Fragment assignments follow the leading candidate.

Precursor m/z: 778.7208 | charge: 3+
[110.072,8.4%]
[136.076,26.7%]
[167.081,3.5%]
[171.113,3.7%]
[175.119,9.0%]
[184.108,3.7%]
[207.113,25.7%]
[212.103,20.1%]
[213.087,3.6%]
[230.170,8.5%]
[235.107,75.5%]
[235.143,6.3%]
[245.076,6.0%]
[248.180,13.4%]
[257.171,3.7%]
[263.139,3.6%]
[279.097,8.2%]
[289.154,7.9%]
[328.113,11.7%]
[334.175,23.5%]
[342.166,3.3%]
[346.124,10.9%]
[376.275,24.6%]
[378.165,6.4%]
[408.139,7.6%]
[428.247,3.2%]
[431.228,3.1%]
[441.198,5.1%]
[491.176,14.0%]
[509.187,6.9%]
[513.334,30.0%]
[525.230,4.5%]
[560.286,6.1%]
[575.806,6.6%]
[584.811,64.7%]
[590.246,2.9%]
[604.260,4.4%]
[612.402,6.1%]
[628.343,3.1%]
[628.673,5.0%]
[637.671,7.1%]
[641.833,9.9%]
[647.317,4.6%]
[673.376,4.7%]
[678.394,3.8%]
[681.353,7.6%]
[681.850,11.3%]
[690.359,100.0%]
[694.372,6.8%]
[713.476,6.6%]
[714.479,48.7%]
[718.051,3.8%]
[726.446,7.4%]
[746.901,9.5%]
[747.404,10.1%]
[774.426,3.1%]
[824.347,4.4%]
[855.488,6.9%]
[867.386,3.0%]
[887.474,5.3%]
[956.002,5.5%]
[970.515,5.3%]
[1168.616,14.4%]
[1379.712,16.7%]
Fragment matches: y10²⁺ = 690.359, b2 = 235.107, y8²⁺ = 584.811, y2 = 513.334, Imm-Y = 136.076, a2 = 207.113, y1 = 376.275, b3 = 334.175, internal PN = 212.103, y10 = 1379.712, y8 = 1168.616, internal DET-H2O = 328.113, y10-NH3²⁺ = 681.850, internal DET = 346.124, y11²⁺ 13C = 747.404, y9²⁺ = 641.833, y11²⁺ = 746.901, intact tag = 230.170, Imm-H = 110.072, internal YD = 279.097, y10-H2O²⁺ = 681.353, internal YDE = 408.139, y4 = 726.446, internal YDET = 509.187, y5 = 855.488, y8-H2O²⁺ = 575.806, internal VYD = 378.165, internal VY-CO = 235.143, y3 = 612.402, internal DE = 245.076, y6 = 970.515, internal PNPTD = 525.230, b7-H2O = 824.347, internal AV = 171.113, y2²⁺ = 257.171, internal PN-CO = 184.108, internal VY = 263.139, y5²⁺ = 428.247
Top hit: YAVYDETIPNPTDENVHK(+229.16)
Confidence: 99%
Modified residues: a TMT 6/10/11-plex tag on K18 | Intensity explained: 77% | Bonds covered: 12 of 17 | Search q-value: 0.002 | Protein: Iron-containing alcohol dehydrogenase (DQK91_21595, A0A6P1Z9T4) | Position in protein: 66-83 | Measured neutral mass: 2333.141 Da

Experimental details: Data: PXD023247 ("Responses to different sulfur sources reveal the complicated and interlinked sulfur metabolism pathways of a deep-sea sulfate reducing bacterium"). organism=Oceanidesulfovibrio marinus. Experimental condition: run type: fraction series; strain: CS1; material: cells. Protein digestion was performed with trypsin. Acquired on Q Exactive Plus with HCD.